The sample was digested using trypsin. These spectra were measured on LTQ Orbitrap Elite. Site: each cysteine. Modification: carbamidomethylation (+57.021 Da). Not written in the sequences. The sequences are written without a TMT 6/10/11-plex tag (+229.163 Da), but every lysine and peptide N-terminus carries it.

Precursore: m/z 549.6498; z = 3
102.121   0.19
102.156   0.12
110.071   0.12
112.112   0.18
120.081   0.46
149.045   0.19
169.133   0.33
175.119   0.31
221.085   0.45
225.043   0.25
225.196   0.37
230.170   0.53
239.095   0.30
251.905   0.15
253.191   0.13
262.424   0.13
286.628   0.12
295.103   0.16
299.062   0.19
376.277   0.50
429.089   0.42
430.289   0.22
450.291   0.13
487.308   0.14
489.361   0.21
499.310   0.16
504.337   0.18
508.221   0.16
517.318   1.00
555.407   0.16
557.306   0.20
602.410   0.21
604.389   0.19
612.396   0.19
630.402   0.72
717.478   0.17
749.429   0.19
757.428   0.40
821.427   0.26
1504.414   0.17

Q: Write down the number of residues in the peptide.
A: Its length is 13 residues.

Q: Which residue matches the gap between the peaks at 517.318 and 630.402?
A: Gap 113.084: leucine or isoleucine (L/I), residue mass 113.084.

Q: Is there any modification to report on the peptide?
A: Yes. Modification list: oxidation on M10.

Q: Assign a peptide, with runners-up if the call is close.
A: SLSIPVSLLM[Oxidation]GER
Match probability: 99%

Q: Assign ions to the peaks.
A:
175.119 → y1
230.170 → whole tag
430.289 → b2
499.310 → b3-H2O
508.221 → y4
517.318 → b3
557.306 → y10-NH3++
602.410 → a4
612.396 → b4-H2O
630.402 → b4
821.427 → y7

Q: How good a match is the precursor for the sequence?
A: Error 0.0 ppm vs. calculated m/z 549.6498.

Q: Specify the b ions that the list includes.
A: b2, b3 and b4.

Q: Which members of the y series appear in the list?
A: y1, y4 and y7.

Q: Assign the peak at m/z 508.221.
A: The ion y4 accounts for m/z 508.221: the last 4 residues (MGER), charge 1+.